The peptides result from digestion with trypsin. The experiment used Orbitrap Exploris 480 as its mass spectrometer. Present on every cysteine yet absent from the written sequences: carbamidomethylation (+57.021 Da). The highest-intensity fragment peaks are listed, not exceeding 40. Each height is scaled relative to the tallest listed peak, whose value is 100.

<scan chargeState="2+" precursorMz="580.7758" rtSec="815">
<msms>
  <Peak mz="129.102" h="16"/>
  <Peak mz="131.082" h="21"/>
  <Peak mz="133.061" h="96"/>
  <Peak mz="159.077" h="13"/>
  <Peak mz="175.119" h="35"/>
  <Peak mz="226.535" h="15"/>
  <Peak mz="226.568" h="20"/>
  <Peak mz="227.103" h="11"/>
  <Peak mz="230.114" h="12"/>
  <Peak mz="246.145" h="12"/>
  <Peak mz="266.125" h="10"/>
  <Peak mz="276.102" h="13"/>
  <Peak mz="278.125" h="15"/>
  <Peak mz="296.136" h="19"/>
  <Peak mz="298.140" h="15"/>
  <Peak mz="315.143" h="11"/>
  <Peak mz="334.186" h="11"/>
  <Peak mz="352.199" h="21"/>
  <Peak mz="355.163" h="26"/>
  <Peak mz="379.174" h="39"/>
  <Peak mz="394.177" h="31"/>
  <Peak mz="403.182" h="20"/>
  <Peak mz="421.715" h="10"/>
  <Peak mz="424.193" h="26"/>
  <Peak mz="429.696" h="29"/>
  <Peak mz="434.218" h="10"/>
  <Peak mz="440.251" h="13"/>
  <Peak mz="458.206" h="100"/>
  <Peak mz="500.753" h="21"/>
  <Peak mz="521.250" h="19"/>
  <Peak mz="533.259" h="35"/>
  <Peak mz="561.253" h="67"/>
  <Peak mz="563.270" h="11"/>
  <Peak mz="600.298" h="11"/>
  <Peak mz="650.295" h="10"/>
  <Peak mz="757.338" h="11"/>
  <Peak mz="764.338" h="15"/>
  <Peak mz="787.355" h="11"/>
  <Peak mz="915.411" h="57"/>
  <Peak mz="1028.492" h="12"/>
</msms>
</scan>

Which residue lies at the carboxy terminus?
Residue: asparagine (N).

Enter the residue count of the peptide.
The peptide is 12 residues long.

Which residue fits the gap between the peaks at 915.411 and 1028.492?
For a gap of 113.081, the match is leucine or isoleucine (L/I), with residue mass 113.084.

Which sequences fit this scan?
SAHGAHPEAGIN (prob. 99%)

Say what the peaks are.
a2 (131.082) | y1 (133.061) | b2 (159.077) | int. PE (227.103) | y2 (246.145) | int. AHG (266.125) | b3-H2O (278.125) | b3 (296.136) | int. PEA (298.140) | int. PEAG (355.163) | b8^2 (394.177) | int. HGAH (403.182) | b5 (424.193) | b9^2 (429.696) | b10^2 (458.206) | a6 (533.259) | b6 (561.253) | y6 (600.298) | b8 (787.355) | b10 (915.411) | b11 (1028.492)

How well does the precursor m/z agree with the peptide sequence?
m/z calculated: 580.7758. Resulting error: 0.0 ppm.